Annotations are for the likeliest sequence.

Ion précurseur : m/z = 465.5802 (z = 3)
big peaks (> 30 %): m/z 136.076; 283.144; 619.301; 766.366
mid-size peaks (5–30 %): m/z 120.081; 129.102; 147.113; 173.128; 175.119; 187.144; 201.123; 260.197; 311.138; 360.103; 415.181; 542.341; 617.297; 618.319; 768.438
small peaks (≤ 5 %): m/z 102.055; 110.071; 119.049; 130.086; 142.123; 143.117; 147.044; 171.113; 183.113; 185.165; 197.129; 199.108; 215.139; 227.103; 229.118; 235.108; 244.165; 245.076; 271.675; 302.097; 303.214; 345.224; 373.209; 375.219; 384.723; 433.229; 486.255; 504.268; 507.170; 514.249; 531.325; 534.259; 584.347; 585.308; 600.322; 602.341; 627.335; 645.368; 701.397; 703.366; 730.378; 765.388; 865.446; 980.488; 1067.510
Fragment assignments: 147.113 y1 +K; 303.214 y2 +R; 531.325 y4 +LD; 645.368 y5 +N; 865.446 y7 +GY; 433.229 y7++; 980.488 y8 +D; 1067.510 y9 +S; 534.259 y9++; 215.139 b2 +LT; 129.102 y1-H2O; 130.086 y1-NH3; 197.129 b2-H2O; 187.144 a2; 136.076 immonium Y
Sequences that fit:
#1 LTISDGYNLDRK (prob. 99%)
Modifications: none
Theoretical neutral mass: 1393.7201 Da
Precursor error: -1.0 ppm
Matched intensity: 32%
Cleavages seen: 8 of 11
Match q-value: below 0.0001
Measured neutral mass: 1393.719 Da
Residues whose order the peaks leave open: L1-T2, G6-Y7, L9-D10

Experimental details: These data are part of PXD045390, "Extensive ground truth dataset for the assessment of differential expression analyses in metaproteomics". Cleavage enzyme: trypsin. Spectra were recorded on Orbitrap Exploris 480 using HCD fragmentation.